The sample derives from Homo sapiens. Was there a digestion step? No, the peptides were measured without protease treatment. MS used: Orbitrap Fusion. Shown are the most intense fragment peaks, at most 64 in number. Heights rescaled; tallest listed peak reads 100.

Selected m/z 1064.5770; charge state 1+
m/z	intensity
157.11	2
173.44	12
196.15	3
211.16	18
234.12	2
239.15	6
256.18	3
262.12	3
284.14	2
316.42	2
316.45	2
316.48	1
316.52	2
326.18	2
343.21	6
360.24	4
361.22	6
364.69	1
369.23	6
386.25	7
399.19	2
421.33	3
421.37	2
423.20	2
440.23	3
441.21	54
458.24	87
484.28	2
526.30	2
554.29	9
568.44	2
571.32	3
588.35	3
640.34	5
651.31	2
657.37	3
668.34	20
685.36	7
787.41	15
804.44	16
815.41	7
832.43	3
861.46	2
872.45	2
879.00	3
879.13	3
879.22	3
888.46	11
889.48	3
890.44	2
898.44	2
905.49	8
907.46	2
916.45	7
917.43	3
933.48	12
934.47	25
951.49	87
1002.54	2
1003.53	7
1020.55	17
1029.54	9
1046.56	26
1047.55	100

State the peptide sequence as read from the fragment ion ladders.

Precursor: m/z 1064.5770; charge: 1+; neutral mass: 1063.570 Da.

b ladder, read from the N-terminal end, beginning with a proton (1.007):
b2 256.18: +255.17 = perhaps R + V (order unknown)
b3 343.21: +87.03 = S
b4 458.24: +115.03 = D
b5 571.32: +113.08 = L/I
b6 685.36: +114.04 = N
b7 832.43: +147.07 = F
b8 933.48: +101.05 = T
What remains between the final b ion and the whole peptide (MH+, less water)? 113.09 = L/I

What the steps support is (255.17 Da)SDLNFTL; they leave the rest open. Read L as L or I.

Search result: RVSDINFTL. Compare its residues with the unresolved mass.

255.17 = RV (calculated 255.170)
Peptide mass: 1063.566 Da (calculated).

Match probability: 0.99
Ions assigned:
* 1047.55 = p-17
* 458.24 = b4
* 441.21 = b4-17
* 1046.56 = p-18
* 668.34 = b6-17
* 804.44 = a7
* 933.48 = b8
* 554.29 = b5-17
* 905.49 = a8
* 685.36 = b6
* 916.45 = b8-17
* 815.41 = b7-17
* 343.21 = b3
* 832.43 = b7
* 571.32 = b5
* 256.18 = b2
* 657.37 = a6
* 440.23 = b4-18
* 262.12 = internal NF
* 234.12 = internal NF-28